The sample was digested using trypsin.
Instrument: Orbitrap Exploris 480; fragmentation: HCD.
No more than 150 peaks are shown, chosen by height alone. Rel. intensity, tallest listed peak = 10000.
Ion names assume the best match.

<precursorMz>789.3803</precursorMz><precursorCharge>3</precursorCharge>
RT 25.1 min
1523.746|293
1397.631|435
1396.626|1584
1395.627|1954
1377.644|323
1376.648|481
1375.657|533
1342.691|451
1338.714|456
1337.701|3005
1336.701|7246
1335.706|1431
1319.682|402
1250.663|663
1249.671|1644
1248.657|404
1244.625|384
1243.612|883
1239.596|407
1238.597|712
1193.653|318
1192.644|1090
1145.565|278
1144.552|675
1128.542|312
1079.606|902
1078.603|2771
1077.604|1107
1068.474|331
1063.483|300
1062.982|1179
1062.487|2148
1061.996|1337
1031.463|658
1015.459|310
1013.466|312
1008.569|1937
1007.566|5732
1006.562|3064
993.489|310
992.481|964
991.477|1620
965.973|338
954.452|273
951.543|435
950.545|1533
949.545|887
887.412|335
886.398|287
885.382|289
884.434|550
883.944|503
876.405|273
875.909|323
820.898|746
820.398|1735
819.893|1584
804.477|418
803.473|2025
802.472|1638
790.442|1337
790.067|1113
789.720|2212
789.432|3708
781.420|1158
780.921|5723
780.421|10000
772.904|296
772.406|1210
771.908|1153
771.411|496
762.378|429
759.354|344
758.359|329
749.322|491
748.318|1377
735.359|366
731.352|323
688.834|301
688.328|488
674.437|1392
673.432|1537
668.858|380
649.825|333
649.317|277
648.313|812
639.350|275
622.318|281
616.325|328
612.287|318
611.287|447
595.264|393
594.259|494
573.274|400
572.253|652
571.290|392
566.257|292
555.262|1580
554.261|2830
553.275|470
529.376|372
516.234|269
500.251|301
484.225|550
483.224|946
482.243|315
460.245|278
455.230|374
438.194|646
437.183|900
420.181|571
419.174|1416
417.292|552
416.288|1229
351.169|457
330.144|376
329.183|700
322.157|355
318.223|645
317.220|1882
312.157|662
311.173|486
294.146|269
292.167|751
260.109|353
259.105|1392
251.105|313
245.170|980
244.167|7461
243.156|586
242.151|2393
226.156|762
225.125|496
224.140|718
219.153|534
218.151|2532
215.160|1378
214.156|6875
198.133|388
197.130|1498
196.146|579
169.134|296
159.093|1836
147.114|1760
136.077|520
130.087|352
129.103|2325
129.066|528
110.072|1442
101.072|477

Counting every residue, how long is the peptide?
A total of 21 residues.

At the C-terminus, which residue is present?
K (lysine).

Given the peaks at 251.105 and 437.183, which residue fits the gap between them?
The separation is 186.078, consistent with tryptophan (W) at residue mass 186.079.

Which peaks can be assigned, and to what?
mz,ion
147.114,y1 +K
244.167,y2 +P
460.245,y4 +TD
616.325,y6 +GV
731.352,y7 +D
991.477,y9 +PY
1128.542,y10 +H
649.825,y12^2+ +GL
819.893,y16^2+
883.944,y17^2+ +K
251.105,b2 +YS
437.183,b3 +W
1068.474,b9
1238.597,b11 +GL
1375.657,b12 +H
688.328,b12^2+
875.909,b15^2+ +PYD
1061.996,b19^2+
129.103,y1-H2O
130.087,y1-NH3
226.156,y2-H2O
1523.746,y15-H2O
762.378,y15-H2O^2+
419.174,b3-H2O
554.261,b10-H2O^2+
611.287,b11-NH3^2+
110.072,H immonium
136.077,Y immonium
159.093,W immonium
245.170,y2 M+1
420.181,b3-H2O M+1
688.834,b12^2+ M+1
820.398,y16^2+ M+1
820.898,y16^2+ M+2
876.405,b15^2+ M+1
992.481,y9 M+1
993.489,y9 M+2
1239.596,b11 M+1

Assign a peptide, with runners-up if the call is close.
1) YSWYKPGADGLHPYDGVTDPK (prob. 99%)
Probably co-isolated: QISGNAGFEGSIVVAK [z=2] - y2 218.151, b2 242.151, y3 317.220, b3 329.183, y4 416.288, b5 500.251, y5 529.376, b6 571.290, y7 673.432, y8 802.472, y9 949.545, y10 1006.562, y11 1077.604, y13 1248.657, y14 1335.706